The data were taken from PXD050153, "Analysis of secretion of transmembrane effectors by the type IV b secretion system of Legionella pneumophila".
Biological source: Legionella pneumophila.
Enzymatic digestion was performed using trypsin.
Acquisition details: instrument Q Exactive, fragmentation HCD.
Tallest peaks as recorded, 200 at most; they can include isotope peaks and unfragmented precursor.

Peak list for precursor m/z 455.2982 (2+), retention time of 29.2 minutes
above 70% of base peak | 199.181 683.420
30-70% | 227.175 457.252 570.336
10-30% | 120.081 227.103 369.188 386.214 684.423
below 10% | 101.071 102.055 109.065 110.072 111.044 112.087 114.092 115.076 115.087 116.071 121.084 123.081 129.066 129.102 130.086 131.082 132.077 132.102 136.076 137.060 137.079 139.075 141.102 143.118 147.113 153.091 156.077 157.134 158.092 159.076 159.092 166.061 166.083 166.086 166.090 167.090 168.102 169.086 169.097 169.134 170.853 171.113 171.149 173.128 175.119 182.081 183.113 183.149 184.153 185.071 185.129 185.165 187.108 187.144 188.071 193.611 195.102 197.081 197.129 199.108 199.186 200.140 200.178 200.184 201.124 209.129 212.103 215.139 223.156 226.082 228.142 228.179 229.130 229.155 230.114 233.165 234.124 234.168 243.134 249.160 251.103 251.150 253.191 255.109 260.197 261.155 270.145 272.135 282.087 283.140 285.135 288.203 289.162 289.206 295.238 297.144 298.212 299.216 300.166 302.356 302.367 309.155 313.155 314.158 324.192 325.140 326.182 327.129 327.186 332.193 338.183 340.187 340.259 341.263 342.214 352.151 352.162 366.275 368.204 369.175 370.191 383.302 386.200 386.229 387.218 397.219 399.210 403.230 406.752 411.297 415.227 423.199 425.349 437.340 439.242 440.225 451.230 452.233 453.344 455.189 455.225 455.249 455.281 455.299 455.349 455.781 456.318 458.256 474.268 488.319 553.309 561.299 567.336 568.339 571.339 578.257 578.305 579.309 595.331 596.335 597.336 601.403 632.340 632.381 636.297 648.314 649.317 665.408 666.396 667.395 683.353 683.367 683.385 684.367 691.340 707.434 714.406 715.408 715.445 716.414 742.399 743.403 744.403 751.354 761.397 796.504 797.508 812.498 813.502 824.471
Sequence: LILLAPNR
Probability correct: 99%
Formula: C42H76N12O10
Precursor error: +1.2 ppm
Cleavages seen: 7 of 7
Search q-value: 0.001
Protein's organism: Legionella pneumophila
Measured neutral mass: 908.582 Da
Order not shown by the fragments: none
Fragment matches:
ion	m/z
imm(R-NH3)	112.087
internal AP-CO	141.102
internal LA-CO	157.134
y1-NH3	158.092
internal AP	169.097
y1	175.119
internal LA	185.129
a2	199.181
internal PN	212.103
b2	227.175
b2 isotope	228.179
y4++	229.130
y2-NH3	272.135
internal APN	283.140
y2	289.162
internal LLA	298.212
internal LLA isotope	299.216
b3	340.259
b3 isotope	341.263
y6++	342.214
y3-H2O	368.204
y3-NH3	369.188
y3-NH3 isotope	370.191
y3	386.214
y3 isotope	387.218
internal ILLA	411.297
a4	425.349
y4-H2O	439.242
y4-NH3	440.225
b4	453.344
prec++	455.299
y4	457.252
y4 isotope	458.256
y5-NH3	553.309
y5	570.336
y5 isotope	571.339
y6-NH3	666.396
y6-NH3 isotope	667.395
y6	683.420
y6 isotope	684.423
y7	796.504
y7 isotope	797.508